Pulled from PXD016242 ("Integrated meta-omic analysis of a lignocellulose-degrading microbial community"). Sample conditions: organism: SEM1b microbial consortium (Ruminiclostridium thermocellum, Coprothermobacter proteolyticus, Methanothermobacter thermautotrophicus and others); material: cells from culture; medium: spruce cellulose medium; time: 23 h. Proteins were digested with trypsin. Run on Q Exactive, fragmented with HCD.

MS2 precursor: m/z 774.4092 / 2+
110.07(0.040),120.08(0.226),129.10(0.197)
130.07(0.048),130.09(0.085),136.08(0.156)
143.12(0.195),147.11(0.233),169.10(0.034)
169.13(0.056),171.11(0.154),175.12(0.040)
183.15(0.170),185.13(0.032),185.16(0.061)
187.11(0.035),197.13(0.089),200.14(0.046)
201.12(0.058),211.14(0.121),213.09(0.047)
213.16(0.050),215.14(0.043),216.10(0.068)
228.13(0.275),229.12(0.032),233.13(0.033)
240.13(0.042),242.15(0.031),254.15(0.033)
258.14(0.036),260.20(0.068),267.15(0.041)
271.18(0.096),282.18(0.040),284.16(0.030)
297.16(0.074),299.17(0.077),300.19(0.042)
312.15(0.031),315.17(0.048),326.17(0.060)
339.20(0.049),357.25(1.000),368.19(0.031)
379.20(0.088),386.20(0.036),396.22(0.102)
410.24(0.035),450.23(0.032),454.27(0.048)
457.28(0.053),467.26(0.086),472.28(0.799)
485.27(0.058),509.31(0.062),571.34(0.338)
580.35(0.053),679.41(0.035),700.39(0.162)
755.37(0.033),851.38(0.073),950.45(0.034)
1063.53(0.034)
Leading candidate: GLGASVIVC(+47.98)EVDPIK
Confidence: good, 90%
Lower-ranked matches: none in contention
Calculated monoisotopic mass: 1546.7913 Da
Error: +8.1 ppm
Explained intensity: 80%
Bonds covered: 13 of 14
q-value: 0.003
From protein: Adenosylhomocysteinase (ahcY, A3DEQ3)
Location: 227-241
Marked peaks: y3 at 357.25, y4 at 472.28, y5 at 571.34, b3 at 228.13, y1 at 147.11, y1-H2O at 129.10, a2 at 143.12, internal-PI-CO at 183.15, y6 at 700.39, b2 at 171.11, internal-PI at 211.14, a4 at 271.18, b6-H2O at 467.26, y1-NH3 at 130.09, b4 at 299.17, y7 at 851.38, y2 at 260.20, internal-GAS at 216.10, internal-VI-CO at 185.16, internal-DPI at 326.17, internal-EV-CO at 201.12, b6 at 485.27, b7-H2O at 580.35, a6 at 457.28, internal-VI at 213.16, y4-H2O at 454.27, internal-GASV at 315.17, internal-DP at 213.09, a3 at 200.14, internal-ASV-H2O at 240.13, internal-SVI at 300.19, internal-SVI-H2O at 282.18, internal-ASV at 258.14, b5 at 386.20, internal-SV at 187.11, b8-H2O at 679.41, y8 at 950.45, internal-SV-H2O at 169.10, y9 at 1063.53, internal-EV at 229.12, internal-LGA at 242.15, internal-VDP at 312.15, b5-H2O at 368.19